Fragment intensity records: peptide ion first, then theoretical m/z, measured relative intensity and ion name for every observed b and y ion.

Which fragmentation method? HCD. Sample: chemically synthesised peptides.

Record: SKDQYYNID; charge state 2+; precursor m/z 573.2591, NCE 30
(134.045; 270) (y1)
(216.134; 210) (b2)
(247.129; 460) (y2)
(331.161; 80) (b3)
(361.172; 60) (y3)
(393.177; 30) (b6++)
(450.198; 110) (b7++)
(459.220; 170) (b4)
(506.740; 100) (b8++)
(622.283; 440) (b5)
(785.346; 290) (b6)
(899.389; 999) (b7)
(1012.473; 50) (b8)

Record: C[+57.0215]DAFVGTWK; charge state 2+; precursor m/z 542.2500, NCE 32
(147.113; 280) (y1)
(276.065; 939) (b2)
(333.192; 480) (y2)
(347.102; 999) (b3)
(434.240; 160) (y3)
(491.261; 789) (y4)
(494.170; 130) (b4)
(590.330; 709) (y5)
(593.239; 30) (b5)
(737.398; 609) (y6)
(808.435; 729) (y7)
(923.462; 350) (y8)

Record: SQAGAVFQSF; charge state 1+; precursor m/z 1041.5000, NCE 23
(216.098; 30) (b2)
(287.135; 30) (b3)
(344.156; 30) (b4)
(381.177; 120) (y3)
(415.194; 300) (b5)
(514.262; 999) (b6)
(528.245; 390) (y4)
(627.314; 250) (y5)
(661.330; 689) (b7)
(698.351; 60) (y6)
(755.372; 200) (y7)
(789.389; 779) (b8)
(826.409; 380) (y8)
(876.421; 559) (b9)
(954.468; 10) (y9)

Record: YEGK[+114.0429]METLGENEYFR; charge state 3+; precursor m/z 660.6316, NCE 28
(175.119; 110) (y1)
(293.113; 260) (b2)
(322.187; 90) (y2)
(350.135; 20) (b3)
(477.205; 30) (b7++)
(485.251; 220) (y3)
(514.246; 50) (y8++)
(533.747; 20) (b8++)
(562.258; 20) (b9++)
(564.770; 20) (y9++)
(592.273; 70) (b4)
(614.293; 170) (y4)
(723.313; 50) (b5)
(728.336; 380) (y5)
(815.880; 30) (y12++)
(844.391; 160) (y13++)
(852.356; 70) (b6)
(857.379; 180) (y6)
(908.912; 40) (y14++)
(914.400; 999) (y7)
(953.403; 160) (b7)
(1027.484; 200) (y8)
(1066.487; 50) (b8)
(1123.509; 40) (b9)
(1128.532; 120) (y9)
(1257.575; 50) (y10)
(1388.615; 70) (y11)

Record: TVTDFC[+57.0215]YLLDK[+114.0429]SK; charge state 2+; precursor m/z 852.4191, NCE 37
(147.113; 90) (y1)
(201.123; 989) (b2)
(234.145; 240) (y2)
(302.171; 100) (b3)
(417.198; 180) (b4)
(476.283; 909) (y3)
(591.310; 999) (y4)
(704.394; 949) (y5)
(817.478; 679) (y6)
(980.541; 669) (y7)
(1140.572; 350) (y8)
(1287.640; 170) (y9)
(1402.667; 110) (y10)
(1503.715; 100) (y11)

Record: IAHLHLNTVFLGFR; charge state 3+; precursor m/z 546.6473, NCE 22
(185.128; 50) (b2)
(320.184; 160) (y5++)
(322.187; 40) (y2)
(343.211; 100) (b6++)
(379.209; 280) (y3)
(400.232; 240) (b7++)
(450.756; 629) (b8++)
(492.293; 280) (y4)
(500.290; 490) (b9++)
(572.330; 50) (b5)
(573.825; 210) (b10++)
(602.335; 30) (y10++)
(630.367; 100) (b11++)
(639.361; 999) (y5)
(658.877; 100) (y11++)
(685.414; 50) (b6)
(727.407; 270) (y12++)
(738.430; 150) (y6)
(762.925; 170) (y13++)
(839.477; 150) (y7)
(900.505; 140) (b8)
(953.520; 80) (y8)
(999.573; 50) (b9)

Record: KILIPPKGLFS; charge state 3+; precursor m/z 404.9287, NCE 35
(106.050; 999) (y1)
(242.186; 120) (b2)
(253.118; 130) (y2)
(355.270; 450) (b3)
(373.216; 120) (y7++)
(424.292; 30) (b8++)
(468.354; 629) (b4)
(480.834; 30) (b9++)
(551.319; 60) (y5)
(565.407; 40) (b5)
(648.372; 260) (y6)
(745.424; 140) (y7)
(847.576; 20) (b8)

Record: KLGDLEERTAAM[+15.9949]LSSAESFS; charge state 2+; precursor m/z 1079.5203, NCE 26
(414.235; 250) (b4)
(809.909; 125) (b15++)
(845.427; 375) (b16++)
(909.949; 999) (b17++)
(953.465; 749) (b18++)
(1026.999; 874) (b19++)

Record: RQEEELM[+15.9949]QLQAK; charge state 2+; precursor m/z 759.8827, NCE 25
(147.113; 500) (y1)
(218.150; 999) (y2)
(285.167; 83) (b2)
(346.208; 583) (y3)
(414.210; 250) (b3)
(459.293; 291) (y4)
(466.711; 500) (b7++)
(530.740; 500) (b8++)
(543.252; 208) (b4)
(587.282; 541) (b9++)
(651.311; 250) (b10++)
(672.295; 375) (b5)
(686.830; 708) (b11++)
(734.387; 83) (y6)
(785.379; 624) (b6)
(847.471; 83) (y7)
(932.414; 416) (b7)
(1060.473; 833) (b8)
(1105.556; 83) (y9)
(1173.557; 916) (b9)
(1301.615; 833) (b10)
(1362.657; 83) (y11)
(1372.653; 541) (b11)

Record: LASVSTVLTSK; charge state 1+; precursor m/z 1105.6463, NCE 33
(147.113; 120) (y1)
(185.128; 170) (b2)
(234.145; 330) (y2)
(272.160; 360) (b3)
(335.193; 569) (y3)
(371.229; 300) (b4)
(448.277; 999) (y4)
(458.261; 100) (b5)
(547.345; 450) (y5)
(559.309; 240) (b6)
(648.393; 320) (y6)
(658.377; 140) (b7)
(735.425; 480) (y7)
(771.461; 50) (b8)
(834.493; 70) (y8)
(872.509; 40) (b9)
(921.525; 130) (y9)
(992.562; 50) (y10)

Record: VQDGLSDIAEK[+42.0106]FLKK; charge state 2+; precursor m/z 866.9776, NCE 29
(147.113; 160) (y1)
(228.134; 769) (b2)
(275.208; 230) (y2)
(343.161; 270) (b3)
(388.292; 130) (y3)
(400.183; 210) (b4)
(513.267; 160) (b5)
(535.360; 230) (y4)
(600.299; 20) (b6)
(610.848; 70) (y10++)
(667.390; 30) (y11++)
(695.901; 270) (y12++)
(705.466; 240) (y5)
(715.326; 120) (b7)
(753.414; 290) (y13++)
(817.443; 230) (y14++)
(828.410; 80) (b8)
(834.508; 230) (y6)
(899.447; 20) (b9)
(905.545; 529) (y7)
(1018.630; 360) (y8)
(1133.656; 350) (y9)
(1198.595; 50) (b11)
(1220.688; 999) (y10)
(1333.773; 150) (y11)
(1390.794; 280) (y12)
(1505.821; 649) (y13)

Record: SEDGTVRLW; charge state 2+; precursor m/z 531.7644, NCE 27
(205.097; 100) (y1)
(217.082; 490) (b2)
(318.181; 40) (y2)
(332.109; 120) (b3)
(373.177; 10) (b7++)
(389.130; 10) (b4)
(474.282; 120) (y3)
(573.351; 190) (y4)
(674.398; 90) (y5)
(731.420; 350) (y6)
(745.348; 70) (b7)
(846.447; 999) (y7)
(858.432; 90) (b8)
(975.489; 20) (y8)